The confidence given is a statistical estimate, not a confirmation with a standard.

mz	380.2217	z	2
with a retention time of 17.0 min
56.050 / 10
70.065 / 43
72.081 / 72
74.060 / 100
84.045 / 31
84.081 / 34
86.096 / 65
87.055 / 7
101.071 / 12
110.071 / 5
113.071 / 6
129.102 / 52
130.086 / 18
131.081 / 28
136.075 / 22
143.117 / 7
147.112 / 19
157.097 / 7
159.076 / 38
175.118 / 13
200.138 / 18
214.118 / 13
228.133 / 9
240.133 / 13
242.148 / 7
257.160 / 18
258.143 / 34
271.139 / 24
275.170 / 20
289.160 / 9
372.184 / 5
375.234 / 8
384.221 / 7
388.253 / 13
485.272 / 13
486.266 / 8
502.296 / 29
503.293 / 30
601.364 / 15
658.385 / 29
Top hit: TGVNIQK
Conf.: almost certain, 99%
Modifications: none | Molecular formula: C32H58N10O11 | Monoisotopic mass: 758.4287 Da | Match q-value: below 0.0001 | Observed mass: 758.429 Da
Fragment ions: 147.112 = y1 +K, 275.170 = y2 +Q, 388.253 = y3 +I, 502.296 = y4 +N, 601.364 = y5 +V, 658.385 = y6 +G, 159.076 = b2 +TG, 258.143 = b3 +V, 372.184 = b4 +N, 485.272 = b5 +I, 129.102 = y1-H2O, 130.086 = y1-NH3, 257.160 = y2-H2O, 240.133 = b3-H2O, 74.060 = a1, 131.081 = a2, 157.097 = int. GV, 200.138 = int. NI-CO, 214.118 = int. VN, 228.133 = int. NI, 242.148 = int. IQ, 271.139 = int. GVN, 384.221 = int. GVNI, 72.081 = immonium V, 84.045 = immonium Q-NH3, 84.081 = immonium K-NH3, 86.096 = immonium L/I, 87.055 = immonium N, 101.071 = immonium Q

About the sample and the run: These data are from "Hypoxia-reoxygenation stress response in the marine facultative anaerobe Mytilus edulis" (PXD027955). Sample source (organism): Mytilus edulis. The sample: material: digestive gland mitochondria; extract: phosphoprotein enrichment; treatment: normoxic control. Digestion of the proteins employed trypsin. MS used: Q Exactive.